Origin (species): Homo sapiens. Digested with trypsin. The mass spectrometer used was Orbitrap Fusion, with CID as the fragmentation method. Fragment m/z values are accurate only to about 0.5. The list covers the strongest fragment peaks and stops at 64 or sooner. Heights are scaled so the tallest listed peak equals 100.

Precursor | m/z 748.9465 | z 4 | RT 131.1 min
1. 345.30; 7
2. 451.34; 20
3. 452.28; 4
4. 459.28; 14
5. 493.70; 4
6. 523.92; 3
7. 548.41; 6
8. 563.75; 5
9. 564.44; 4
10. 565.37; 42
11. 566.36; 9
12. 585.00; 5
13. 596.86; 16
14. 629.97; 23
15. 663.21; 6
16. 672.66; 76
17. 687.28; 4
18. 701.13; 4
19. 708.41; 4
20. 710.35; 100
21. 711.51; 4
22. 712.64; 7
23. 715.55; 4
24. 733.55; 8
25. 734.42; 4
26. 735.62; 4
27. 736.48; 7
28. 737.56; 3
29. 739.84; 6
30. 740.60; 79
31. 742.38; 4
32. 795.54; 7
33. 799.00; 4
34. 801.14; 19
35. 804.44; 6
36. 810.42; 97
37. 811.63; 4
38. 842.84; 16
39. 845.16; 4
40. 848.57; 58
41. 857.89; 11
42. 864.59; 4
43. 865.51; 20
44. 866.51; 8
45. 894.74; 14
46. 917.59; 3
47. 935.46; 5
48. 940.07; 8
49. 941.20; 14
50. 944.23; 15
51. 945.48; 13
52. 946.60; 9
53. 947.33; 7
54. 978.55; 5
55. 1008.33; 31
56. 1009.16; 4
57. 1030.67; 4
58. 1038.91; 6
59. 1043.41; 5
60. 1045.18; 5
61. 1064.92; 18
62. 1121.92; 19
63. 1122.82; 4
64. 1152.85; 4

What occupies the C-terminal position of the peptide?
K, lysine.

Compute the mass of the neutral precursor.
Applying (m/z − 1.00728) × 4 yields 2991.757 Da.

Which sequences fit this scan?
[TMTpro]-RLDIDEK[TMTpro]PLVVQLNWNK[TMTpro]
Probability: 99%
Competing matches: n/a

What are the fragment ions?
{"y1 +K[TMTpro]": 451.34, "y2 +N": 565.37, "y4 +NW": 865.51, "y5 +L": 978.55, "y14^2": 1152.85, "b5": 917.59, "b5^2": 459.28, "b10^2": 894.74, "b10^3": 596.86, "b11^2 +V": 944.23, "b11^3": 629.97, "b12^2 +Q": 1008.33, "b12^3": 672.66, "b13^2 +L": 1064.92, "b13^3": 710.35, "b14^2 +N": 1121.92, "b15^3 +W": 810.42, "b16^3 or y4-NH3": 848.57, "y1 isotope": 452.28, "y2 isotope": 566.36, "y4 isotope": 866.51}

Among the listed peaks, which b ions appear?
b5, b10, b11, b12, b13, b14 and b15.

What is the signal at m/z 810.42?
You are looking at b15^3 at m/z 810.42, which corresponds to the first 15 residues (RLDIDEKPLVVQLNW), charge 3+.